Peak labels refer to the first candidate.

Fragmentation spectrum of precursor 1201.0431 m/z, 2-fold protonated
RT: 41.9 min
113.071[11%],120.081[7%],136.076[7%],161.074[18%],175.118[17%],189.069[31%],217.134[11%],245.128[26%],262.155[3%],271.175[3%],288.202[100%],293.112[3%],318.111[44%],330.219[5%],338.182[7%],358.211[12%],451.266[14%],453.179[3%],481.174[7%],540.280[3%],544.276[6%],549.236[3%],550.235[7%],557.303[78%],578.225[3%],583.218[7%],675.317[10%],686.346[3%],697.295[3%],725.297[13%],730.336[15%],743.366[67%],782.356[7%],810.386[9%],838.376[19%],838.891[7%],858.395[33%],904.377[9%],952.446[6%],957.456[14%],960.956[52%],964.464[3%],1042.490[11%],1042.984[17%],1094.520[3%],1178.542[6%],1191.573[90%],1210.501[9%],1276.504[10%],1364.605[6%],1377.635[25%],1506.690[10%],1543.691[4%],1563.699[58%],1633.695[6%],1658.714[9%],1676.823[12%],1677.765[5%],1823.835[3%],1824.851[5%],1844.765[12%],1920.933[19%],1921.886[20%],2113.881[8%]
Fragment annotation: 175.12 y_1, 288.20 y_2, 557.30 y_5, 686.35 y_6, 743.37 y_7, 858.40 y_8, 957.46 y_9, 1094.52 y_10, 1191.57 y_11, 1377.64 y_13, 1506.69 y_14, 1563.70 y_15, 782.36 y_15++, 838.89 y_16++, 1823.84 y_17, 960.96 y_18++, 1042.49 y_19++, 189.07 b_2, 318.11 b_3, 481.17 b_4, 578.23 b_5, 725.30 b_6, 838.38 b_7, 1210.50 b_11, 1543.69 b_14, 1658.71 b_15, 1844.77 b_17, 2113.88 b_20, 271.18 y_2-NH3, 540.28 y_5-NH3, 952.45 y_18-NH3++, 161.07 a_2, 453.18 a_4, 550.24 a_5, 697.30 a_6, 810.39 a_7, 217.13 int(PF-CO), 245.13 int(PF), 293.11 int(EY), 358.21 int(PFI), 544.28 int(PFIGE), 120.08 immonium F, 136.08 immonium Y, 1042.98 y_19++ isotope, 1824.85 y_17 isotope
Assignment: GMEYPFIGEGEPHVDGEPGDLR
Certainty: 0.99
Theoretical neutral mass: 2400.0692 Da
Bonds covered: 17 of 21
Protein match: DnaJ homolog subfamily B member 11 (DNAJB11, Q9UBS4)
Residues: 219-240
Protein's organism: Homo sapiens
Measured neutral mass: 2400.072 Da

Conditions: Sample source (organism): Homo sapiens. The peptide ions were fragmented by HCD.